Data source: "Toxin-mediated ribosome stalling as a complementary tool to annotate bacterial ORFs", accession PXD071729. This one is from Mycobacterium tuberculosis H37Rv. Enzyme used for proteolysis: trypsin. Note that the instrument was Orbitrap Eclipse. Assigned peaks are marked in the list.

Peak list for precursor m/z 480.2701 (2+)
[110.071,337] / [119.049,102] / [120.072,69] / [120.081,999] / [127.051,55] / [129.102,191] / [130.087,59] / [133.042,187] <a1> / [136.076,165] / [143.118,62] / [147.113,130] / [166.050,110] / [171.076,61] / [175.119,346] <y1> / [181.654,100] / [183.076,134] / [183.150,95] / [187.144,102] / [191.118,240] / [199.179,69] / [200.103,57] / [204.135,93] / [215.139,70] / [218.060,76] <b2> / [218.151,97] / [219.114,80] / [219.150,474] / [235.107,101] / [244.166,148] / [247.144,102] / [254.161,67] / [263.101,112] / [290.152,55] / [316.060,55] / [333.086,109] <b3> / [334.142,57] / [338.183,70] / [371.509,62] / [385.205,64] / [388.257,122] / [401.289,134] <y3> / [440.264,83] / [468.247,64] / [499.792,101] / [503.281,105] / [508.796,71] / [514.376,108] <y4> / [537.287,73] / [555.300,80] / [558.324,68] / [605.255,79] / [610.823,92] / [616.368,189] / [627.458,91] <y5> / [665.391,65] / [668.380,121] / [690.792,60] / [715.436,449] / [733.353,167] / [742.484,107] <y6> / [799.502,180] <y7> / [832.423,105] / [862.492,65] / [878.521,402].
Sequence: C(+57.02)GDLLLLR
Match probability: 99%
Modifications: carbamidomethylation on C1
Error: -1.4 ppm
Explained intensity: 15%
Bonds covered: 6 of 7
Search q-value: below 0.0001
Protein's organism: Mycobacterium tuberculosis
Observed mass: 958.526 Da
Order taken from the database: none